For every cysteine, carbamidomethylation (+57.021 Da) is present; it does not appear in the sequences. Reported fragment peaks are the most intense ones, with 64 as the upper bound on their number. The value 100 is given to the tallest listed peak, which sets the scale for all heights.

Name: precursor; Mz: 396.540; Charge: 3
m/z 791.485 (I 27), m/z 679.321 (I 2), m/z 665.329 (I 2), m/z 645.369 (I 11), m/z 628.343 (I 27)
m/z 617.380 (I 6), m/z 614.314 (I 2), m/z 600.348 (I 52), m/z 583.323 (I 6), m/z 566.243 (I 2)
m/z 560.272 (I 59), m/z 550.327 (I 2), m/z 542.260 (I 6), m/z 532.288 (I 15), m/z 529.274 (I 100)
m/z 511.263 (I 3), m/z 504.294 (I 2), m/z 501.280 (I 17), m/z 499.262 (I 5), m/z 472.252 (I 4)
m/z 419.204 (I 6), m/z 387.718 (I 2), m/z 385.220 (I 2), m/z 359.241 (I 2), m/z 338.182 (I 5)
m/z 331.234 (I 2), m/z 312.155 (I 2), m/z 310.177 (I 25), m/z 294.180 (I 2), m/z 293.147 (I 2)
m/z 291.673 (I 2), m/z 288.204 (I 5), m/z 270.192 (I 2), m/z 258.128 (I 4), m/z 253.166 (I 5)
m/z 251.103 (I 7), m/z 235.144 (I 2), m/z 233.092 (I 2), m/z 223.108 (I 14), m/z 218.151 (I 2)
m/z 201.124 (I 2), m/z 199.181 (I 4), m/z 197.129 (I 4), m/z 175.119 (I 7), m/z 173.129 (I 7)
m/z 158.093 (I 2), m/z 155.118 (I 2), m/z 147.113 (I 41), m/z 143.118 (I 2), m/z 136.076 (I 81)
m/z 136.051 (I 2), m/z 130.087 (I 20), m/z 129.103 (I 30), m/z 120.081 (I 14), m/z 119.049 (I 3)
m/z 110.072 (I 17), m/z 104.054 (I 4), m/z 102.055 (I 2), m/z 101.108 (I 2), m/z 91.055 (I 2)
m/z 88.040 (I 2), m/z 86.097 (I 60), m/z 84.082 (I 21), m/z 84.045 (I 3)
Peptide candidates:
  LRDSGVYSYK	0.99
Mods: none
Chemical formula: C53H82N14O17
Monoisotopic mass: 1186.5982 Da
Intensity explained: 75%
Precursor neutral mass: 1186.598 Da
Peak identities: 84.08: imm K-17; 86.10: imm L/I; 88.04: imm D; 101.11: imm K; 129.10: y1-18; 130.09: y1-17; 136.08: imm Y; 147.11: y1; 223.11: YS-28 internal; 233.09: YS-18 internal; 251.10: YS internal; 253.17: b2-17; 270.19: b2; 293.15: y2-17; 310.18: y2; 385.22: b3; 472.25: b4; 501.28: a5; 511.26: b5-18; 529.27: b5; 542.26: y4-18; 560.27: y4; 600.35: a6; 628.34: b6

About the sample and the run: The biological source of the sample is Enterobacter cloacae. Sample conditions: strain: ATCC 23355; material: cell lysate; extract: streptavidin enrichment of click-labelled proteins. Peptides were generated by digestion with trypsin. The experiment used Q Exactive Plus as its mass spectrometer. The software merged each recognised isotope cluster into one peak at charge 1.